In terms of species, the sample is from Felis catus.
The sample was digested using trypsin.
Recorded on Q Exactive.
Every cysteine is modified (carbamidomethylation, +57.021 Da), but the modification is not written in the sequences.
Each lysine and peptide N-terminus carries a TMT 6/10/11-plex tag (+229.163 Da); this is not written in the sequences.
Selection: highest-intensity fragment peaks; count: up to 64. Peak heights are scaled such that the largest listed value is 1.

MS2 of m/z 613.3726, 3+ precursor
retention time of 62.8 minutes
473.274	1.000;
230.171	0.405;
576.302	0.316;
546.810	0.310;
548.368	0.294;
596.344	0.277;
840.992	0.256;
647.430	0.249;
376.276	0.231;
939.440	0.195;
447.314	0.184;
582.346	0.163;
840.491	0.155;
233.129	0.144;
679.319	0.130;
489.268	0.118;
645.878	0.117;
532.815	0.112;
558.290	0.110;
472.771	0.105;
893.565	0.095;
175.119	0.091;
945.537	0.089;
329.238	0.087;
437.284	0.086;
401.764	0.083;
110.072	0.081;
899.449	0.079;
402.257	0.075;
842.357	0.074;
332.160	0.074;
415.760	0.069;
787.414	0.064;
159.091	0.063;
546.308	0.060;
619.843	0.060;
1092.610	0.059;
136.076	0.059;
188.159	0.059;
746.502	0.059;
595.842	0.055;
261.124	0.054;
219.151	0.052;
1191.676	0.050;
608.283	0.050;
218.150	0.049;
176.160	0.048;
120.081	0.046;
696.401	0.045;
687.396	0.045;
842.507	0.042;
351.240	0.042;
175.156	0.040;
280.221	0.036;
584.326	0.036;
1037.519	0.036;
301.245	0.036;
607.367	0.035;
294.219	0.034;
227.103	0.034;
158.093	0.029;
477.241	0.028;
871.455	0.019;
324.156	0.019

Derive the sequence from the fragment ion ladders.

The neutral mass calculated from the precursor m/z 613.3726 and charge 3+ is 1837.096 Da.

y ladder, starting at 19.018 for water plus a proton, read from the C-terminus:
y1 376.276: +357.258 = K(+229.16)
y2 447.314: +71.038 = A
y3 548.368: +101.054 = T
y4 647.430: +99.062 = V
y5 746.502: +99.072 = V
y6 893.565: +147.063 = F
Going from the last y ion to the whole peptide (MH+): 944.54 = an unread stretch

The b ions, taken from the N-terminus, build up from a proton (1.007):
b? 945.537: +944.530 = an unread stretch
b? 1092.610: +147.073 = F
b? 1191.676: +99.066 = V

The steps fix {944.530}FVVTAK, where a mass stands for residues that they leave open.

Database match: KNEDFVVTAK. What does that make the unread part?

944.530: (tmt)-K(tmt)NED, 944.533 by calculation
Total: 1837.092 Da calculated, 1837.096 Da from the precursor.

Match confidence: very high, 99%
Identified fragments:
376.276 y1 +K
447.314 y2 +A
548.368 y3 +T
647.430 y4 +V
746.502 y5 +V
893.565 y6 +F
294.219 b1(2+) +K
351.240 b2(2+) +N
415.760 b3(2+) +E
945.537 b4 +D
473.274 b4(2+)
1092.610 b5 +F
546.810 b5(2+)
1191.676 b6 +V
596.344 b6(2+)
645.878 b7(2+) +V
696.401 b8(2+) +T
687.396 b8-H2O(2+)
607.367 precursor-H2O(3+)
120.081 imm(F)
230.171 cleaved tag